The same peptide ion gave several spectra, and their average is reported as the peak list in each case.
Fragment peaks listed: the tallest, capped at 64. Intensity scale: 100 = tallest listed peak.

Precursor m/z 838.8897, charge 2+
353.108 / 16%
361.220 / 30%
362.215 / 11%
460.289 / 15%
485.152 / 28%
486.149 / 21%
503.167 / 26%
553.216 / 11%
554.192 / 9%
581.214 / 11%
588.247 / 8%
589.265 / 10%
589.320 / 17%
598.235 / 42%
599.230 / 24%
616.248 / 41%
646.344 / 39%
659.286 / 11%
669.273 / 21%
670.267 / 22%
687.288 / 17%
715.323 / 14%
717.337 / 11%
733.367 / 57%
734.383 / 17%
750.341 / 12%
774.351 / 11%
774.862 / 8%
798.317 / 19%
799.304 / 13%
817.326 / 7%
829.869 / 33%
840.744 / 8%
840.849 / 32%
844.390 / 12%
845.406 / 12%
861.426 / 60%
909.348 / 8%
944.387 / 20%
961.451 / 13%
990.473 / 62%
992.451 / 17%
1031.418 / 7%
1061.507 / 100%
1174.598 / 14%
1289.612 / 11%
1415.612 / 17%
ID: ENGSDIAEQSGEVVSR
Match probability: 0.99
Modifications: none | Elemental formula: C66H109N21O30 | Monoisotopic mass: 1675.7649 Da | Matched intensity: 83% | Bonds covered: 13 of 15
Peak assignments:
353.108 / 16% unassigned
361.220 / 30% y3
362.215 / 11% unassigned
460.289 / 15% y4
485.152 / 28% b5-H2O
486.149 / 21% b5-NH3
503.167 / 26% b5
553.216 / 11% unassigned
554.192 / 9% unassigned
581.214 / 11% unassigned
588.247 / 8% a6
589.265 / 10% unassigned
589.320 / 17% y5
598.235 / 42% b6-H2O
599.230 / 24% b6-NH3
616.248 / 41% b6
646.344 / 39% y6
659.286 / 11% a7
669.273 / 21% b7-H2O
670.267 / 22% b7-NH3
687.288 / 17% b7
715.323 / 14% unassigned
717.337 / 11% y14^2+
733.367 / 57% y7
734.383 / 17% y7 isotope
750.341 / 12% unassigned
774.351 / 11% y15^2+
774.862 / 8% y15^2+ isotope
798.317 / 19% b8-H2O
799.304 / 13% b8-NH3
817.326 / 7% unassigned
829.869 / 33% parent-H2O^2+
840.744 / 8% unassigned
840.849 / 32% unassigned
844.390 / 12% y8-NH3
845.406 / 12% y8-NH3 isotope
861.426 / 60% y8
909.348 / 8% unassigned
944.387 / 20% b9
961.451 / 13% unassigned
990.473 / 62% y9
992.451 / 17% unassigned
1031.418 / 7% b10
1061.507 / 100% y10
1174.598 / 14% y11
1289.612 / 11% y12
1415.612 / 17% b14

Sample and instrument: Source species: Zea mays. The fragments were produced by CID.